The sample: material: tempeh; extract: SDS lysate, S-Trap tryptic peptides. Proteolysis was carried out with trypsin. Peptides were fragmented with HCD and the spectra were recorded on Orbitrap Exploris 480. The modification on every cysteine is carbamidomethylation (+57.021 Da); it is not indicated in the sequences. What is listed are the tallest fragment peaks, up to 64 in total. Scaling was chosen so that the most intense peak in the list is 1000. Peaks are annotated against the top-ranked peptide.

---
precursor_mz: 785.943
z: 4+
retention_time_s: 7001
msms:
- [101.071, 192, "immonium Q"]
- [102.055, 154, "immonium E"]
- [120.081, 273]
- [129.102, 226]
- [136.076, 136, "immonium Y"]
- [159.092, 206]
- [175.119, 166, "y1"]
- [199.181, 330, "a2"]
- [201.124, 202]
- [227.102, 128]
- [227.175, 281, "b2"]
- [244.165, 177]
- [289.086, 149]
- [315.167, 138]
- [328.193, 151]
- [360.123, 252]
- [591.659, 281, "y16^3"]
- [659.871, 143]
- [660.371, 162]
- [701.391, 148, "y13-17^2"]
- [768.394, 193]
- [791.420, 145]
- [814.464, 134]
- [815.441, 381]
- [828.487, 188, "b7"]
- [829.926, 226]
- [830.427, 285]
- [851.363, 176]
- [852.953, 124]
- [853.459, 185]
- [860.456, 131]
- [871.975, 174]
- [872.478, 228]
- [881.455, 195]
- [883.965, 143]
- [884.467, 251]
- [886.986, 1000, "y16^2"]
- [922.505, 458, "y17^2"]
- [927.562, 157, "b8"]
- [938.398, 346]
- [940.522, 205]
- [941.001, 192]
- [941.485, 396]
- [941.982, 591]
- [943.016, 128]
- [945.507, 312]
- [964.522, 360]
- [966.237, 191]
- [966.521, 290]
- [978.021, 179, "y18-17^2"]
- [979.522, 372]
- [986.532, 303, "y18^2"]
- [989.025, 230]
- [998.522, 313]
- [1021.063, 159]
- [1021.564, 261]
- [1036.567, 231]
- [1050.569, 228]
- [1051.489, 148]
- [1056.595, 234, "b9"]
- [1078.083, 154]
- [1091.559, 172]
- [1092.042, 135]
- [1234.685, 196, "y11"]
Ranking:
1. LLEPVYLVEIQAPEQALGGIYSVLNQKR (confidence 0.90)
Modifications: none
Theoretical neutral mass: 3139.7281 Da
Backbone bonds with an ion: 9 of 27
Observed mass: 3139.743 Da